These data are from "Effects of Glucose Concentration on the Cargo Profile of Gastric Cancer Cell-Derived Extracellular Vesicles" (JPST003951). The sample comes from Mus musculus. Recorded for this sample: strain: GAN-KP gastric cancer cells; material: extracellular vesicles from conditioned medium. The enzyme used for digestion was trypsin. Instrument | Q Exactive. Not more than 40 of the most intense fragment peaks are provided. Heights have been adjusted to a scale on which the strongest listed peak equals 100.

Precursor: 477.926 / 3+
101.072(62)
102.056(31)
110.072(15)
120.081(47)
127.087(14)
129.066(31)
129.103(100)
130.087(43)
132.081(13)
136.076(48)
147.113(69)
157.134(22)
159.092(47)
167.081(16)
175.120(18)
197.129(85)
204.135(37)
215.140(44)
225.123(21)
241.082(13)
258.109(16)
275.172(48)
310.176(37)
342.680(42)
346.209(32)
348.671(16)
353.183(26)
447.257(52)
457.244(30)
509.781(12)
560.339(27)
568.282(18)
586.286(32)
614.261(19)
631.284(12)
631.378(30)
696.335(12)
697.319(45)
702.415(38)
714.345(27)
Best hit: QMKNEVAALTAAGK (high, 90%)
Modified residues: none
Bond coverage: 9 of 13
Neutral mass: 1430.756 Da
Residues the ladder does not order: Q1-E5
Fragment ions:
a1 101.072
imm(E) 102.056
y1-H2O 129.103
y1-NH3 130.087
y1 147.113
y2 204.135
y3 275.172
y4 346.209
y5 447.257
y6 560.339
b5-NH3 614.261
b5 631.284
y7 631.378
y8 702.415